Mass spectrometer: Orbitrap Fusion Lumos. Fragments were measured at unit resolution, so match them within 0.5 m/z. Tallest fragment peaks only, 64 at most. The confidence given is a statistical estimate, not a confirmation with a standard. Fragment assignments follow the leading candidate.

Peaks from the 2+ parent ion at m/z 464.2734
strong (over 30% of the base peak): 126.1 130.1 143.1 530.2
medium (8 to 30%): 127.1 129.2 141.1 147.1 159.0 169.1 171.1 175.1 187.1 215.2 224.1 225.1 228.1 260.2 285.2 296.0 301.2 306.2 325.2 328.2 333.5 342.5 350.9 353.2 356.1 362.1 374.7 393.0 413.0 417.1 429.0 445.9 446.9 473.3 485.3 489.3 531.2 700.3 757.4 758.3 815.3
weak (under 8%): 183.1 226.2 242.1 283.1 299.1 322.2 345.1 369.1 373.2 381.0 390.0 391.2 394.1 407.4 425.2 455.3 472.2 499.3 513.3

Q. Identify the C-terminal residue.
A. R (arginine).

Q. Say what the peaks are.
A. 143.1 = a2, 171.1 = b2, 175.1 = y1, 228.1 = b3, 328.2 = y2-NH3, 345.1 = y2, 350.9 = y6^2, 473.3 = y4, 513.3 = y5-NH3, 530.2 = y5, 531.2 = y5 iso1, 700.3 = y6, 757.4 = y7

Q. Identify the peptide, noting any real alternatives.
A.
  GLGK(ac)GGAK(ac)R (confidence 0.99)

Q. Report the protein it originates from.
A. Histone H4 (H4c1, P62806), residues 10 to 18.

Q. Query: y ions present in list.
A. y1, y2, y4, y5, y6 and y7.